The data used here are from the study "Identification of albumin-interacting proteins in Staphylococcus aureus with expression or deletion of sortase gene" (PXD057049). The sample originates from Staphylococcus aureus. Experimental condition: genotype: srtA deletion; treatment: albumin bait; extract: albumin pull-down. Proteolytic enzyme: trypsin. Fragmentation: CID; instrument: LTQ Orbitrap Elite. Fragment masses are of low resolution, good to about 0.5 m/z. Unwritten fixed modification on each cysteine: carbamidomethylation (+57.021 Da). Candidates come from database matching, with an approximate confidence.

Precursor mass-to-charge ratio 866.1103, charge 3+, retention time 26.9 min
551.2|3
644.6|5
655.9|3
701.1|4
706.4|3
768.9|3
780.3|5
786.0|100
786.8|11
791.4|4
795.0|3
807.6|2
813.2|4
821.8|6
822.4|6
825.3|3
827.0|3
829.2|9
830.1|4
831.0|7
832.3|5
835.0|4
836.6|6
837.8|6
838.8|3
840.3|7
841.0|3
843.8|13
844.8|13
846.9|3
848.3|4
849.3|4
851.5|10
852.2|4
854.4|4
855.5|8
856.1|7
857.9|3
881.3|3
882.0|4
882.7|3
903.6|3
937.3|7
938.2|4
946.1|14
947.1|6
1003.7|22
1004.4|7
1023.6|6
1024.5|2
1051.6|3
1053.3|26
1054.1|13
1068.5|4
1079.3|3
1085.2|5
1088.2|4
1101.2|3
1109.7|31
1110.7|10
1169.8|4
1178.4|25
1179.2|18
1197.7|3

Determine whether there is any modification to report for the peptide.
No modifications to list.

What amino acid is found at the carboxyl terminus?
Residue: lysine (K).

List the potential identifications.
LKHLVDEPQNLIKQNCDQFEK
Conf.: 99%

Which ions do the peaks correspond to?
551.2: y4 | 1068.5: y8 | 946.1: y15^2 | 1003.7: y16^2 | 1053.3: y17^2 | 1109.7: y18^2 | 1178.4: y19^2 | 786.0: y19^3 | 706.4: b6 | 829.2: b14^2

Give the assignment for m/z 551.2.
The peak at m/z 551.2 comes from y4, that is, the last 4 residues (QFEK), charge 1+.